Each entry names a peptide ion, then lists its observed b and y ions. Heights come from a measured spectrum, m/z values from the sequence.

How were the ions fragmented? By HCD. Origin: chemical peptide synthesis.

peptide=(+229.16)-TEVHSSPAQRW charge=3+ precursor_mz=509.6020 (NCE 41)
205.097/2[y1] 329.177/4[y5^2+]
331.218/9[b1] 348.698/7[b4^2+]
361.198/2[y2] 392.214/5[b5^2+]
435.730/1[b6^2+] 460.260/100[b2]
489.257/5[y3] 559.329/72[b3]
657.347/33[y5] 696.388/4[b4]
744.379/15[y6] 783.420/2[b5]
831.411/30[y7] 968.470/2[y8]

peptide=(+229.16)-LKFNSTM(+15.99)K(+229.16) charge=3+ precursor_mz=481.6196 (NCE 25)
236.178/2[b2^2+] 262.159/17[y2^2+]
309.712/2[b3^2+] 312.683/40[y3^2+]
356.199/21[y4^2+] 366.734/19[b4^2+]
376.276/67[y1] 410.250/22[b5^2+]
413.221/13[y5^2+] 460.774/3[b6^2+]
471.349/91[b2] 486.755/14[y6^2+]
523.311/100[y2] 618.418/42[b3]
624.359/57[y3] 711.391/41[y4]
732.461/50[b4] 819.493/17[b5]
825.434/5[y5] 920.540/3[b6]
972.502/1[y6]

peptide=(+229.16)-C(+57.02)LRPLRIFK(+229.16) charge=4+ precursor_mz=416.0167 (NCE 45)
330.197/41[b3^2+] 376.276/97[y1]
378.723/15[b4^2+] 390.201/100[b1]
435.265/27[b5^2+] 453.310/6[y5^2+]
501.837/22[y6^2+] 503.285/24[b2]
513.316/7[b6^2+] 523.344/58[y2]
636.428/16[y3] 869.523/6[b5]
1025.624/5[b6]

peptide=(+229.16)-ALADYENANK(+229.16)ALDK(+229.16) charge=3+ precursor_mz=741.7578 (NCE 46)
301.207/95[b1] 376.276/62[y1]
414.291/45[b2] 485.328/23[b3]
491.303/15[y2] 573.866/2[y6^2+]
600.355/100[b4] 604.387/13[y3]
675.424/17[y4] 763.419/14[b5]
774.925/3[b10^2+] 892.461/17[b6]
1006.504/14[b7] 1077.541/6[b8]
1191.584/6[b9]

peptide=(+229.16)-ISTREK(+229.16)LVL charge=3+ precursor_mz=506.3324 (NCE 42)
132.102/26[y1] 231.170/68[y2]
343.254/100[b1] 344.221/23[b4^2+]
344.254/19[y3] 408.742/23[b5^2+]
430.286/84[b2] 493.832/13[y6^2+]
531.334/71[b3] 544.355/26[y7^2+]
587.371/10[b6^2+] 587.871/97[y8^2+]
643.913/6[b7^2+] 701.512/23[y4]
816.478/39[b5] 830.555/16[y5]

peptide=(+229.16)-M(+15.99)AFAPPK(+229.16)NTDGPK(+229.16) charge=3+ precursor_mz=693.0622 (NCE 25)
376.276/2[y1] 377.206/7[b1]
448.243/4[b2] 473.328/3[y2]
530.350/66[y3] 595.311/5[b3]
609.359/5[b7^2+] 645.377/3[y4]
657.893/2[y8^2+] 666.348/17[b4]
706.419/31[y9^2+] 716.905/2[b9^2+]
741.938/10[y10^2+] 746.425/3[y5]
774.418/100[b10^2+] 802.929/4[b11^2+]
815.472/10[y11^2+] 850.990/16[y12^2+]
860.454/5[b6]

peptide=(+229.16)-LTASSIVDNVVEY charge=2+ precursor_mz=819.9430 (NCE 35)
182.081/14[y1] 311.124/4[y2]
343.254/7[b1] 410.192/3[y3]
444.302/7[b2] 515.339/13[b3]
602.371/17[b4] 689.403/72[b5]
802.487/100[b6] 901.556/29[b7]
1016.583/47[b8] 1130.625/40[b9]
1229.694/10[b10] 1328.762/3[b11]

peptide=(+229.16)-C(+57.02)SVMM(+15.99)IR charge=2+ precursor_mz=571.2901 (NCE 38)
175.119/100[y1] 288.203/21[y2]
390.201/27[b1] 477.233/26[b2]
566.279/3[y4] 576.301/82[b3]
665.347/2[y5] 707.342/80[b4]
752.379/5[y6] 854.377/17[b5]
967.461/4[b6]

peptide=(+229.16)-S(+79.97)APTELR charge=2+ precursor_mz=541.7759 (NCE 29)
175.119/27[y1] 288.203/100[y2]
397.169/20[b1] 417.246/1[y3]
468.206/8[b2] 615.346/16[y5]
666.306/2[b4] 686.383/18[y6]
795.349/28[b5] 908.433/6[b6]

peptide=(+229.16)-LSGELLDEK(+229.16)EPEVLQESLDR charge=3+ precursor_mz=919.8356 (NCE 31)
175.119/57[y1] 343.254/14[b1]
490.262/14[y4] 616.350/14[b4]
722.427/14[b9^2+] 786.948/86[b10^2+]
836.459/29[y12^2+] 899.996/29[b12^2+]
900.981/100[y13^2+] 949.530/14[b13^2+]
957.545/71[b7] 959.516/14[y8]
1006.072/14[b14^2+] 1134.622/14[b16^2+]
1185.611/57[y10] 1208.126/29[y19^2+]
1292.194/43[b19^2+]